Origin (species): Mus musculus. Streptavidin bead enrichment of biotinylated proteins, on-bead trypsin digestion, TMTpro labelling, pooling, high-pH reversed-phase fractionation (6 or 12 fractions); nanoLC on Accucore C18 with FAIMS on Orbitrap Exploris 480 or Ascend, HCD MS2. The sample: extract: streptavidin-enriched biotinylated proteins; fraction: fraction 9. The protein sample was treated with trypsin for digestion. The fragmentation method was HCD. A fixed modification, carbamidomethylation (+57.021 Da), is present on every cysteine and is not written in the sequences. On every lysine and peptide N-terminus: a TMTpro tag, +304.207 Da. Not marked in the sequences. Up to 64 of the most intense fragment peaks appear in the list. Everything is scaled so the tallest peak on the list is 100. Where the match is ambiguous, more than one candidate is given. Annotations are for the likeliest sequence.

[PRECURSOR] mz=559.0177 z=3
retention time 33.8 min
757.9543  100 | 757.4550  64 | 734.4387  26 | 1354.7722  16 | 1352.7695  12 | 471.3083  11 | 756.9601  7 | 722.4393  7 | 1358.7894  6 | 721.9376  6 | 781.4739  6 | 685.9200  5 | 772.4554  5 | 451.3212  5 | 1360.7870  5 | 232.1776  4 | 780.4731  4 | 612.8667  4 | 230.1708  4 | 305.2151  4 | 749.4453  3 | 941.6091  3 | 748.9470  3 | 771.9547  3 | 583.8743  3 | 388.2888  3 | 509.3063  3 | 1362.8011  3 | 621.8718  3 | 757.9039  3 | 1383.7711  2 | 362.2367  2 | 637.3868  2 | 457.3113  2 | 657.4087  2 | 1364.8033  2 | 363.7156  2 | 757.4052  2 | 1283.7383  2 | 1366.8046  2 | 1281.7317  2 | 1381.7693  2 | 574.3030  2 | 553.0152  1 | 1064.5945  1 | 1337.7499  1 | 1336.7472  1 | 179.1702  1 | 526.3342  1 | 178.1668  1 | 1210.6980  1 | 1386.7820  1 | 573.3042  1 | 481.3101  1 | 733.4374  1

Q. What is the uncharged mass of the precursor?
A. Applying (m/z − 1.00728) × 3 yields 1674.031 Da.

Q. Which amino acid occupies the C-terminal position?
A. Residue: lysine (K).

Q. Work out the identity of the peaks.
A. 451.3212 is y1, 637.3868 is y3, 734.4387 is y4, 583.8743 is y5²⁺, 657.4087 is y6²⁺, 362.2367 is b1, 509.3063 is b2, 941.6091 is b3, 471.3083 is b3²⁺, 612.8667 is b6²⁺, 481.3101 is a2, 553.0152 is precursor-H2O³⁺, 305.2151 is whole tag

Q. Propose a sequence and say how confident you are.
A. GFKPGEK - 98%

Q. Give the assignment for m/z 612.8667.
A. Peak m/z 612.8667 -> b6²⁺: the first 6 residues (GFKPGE), charge 2+.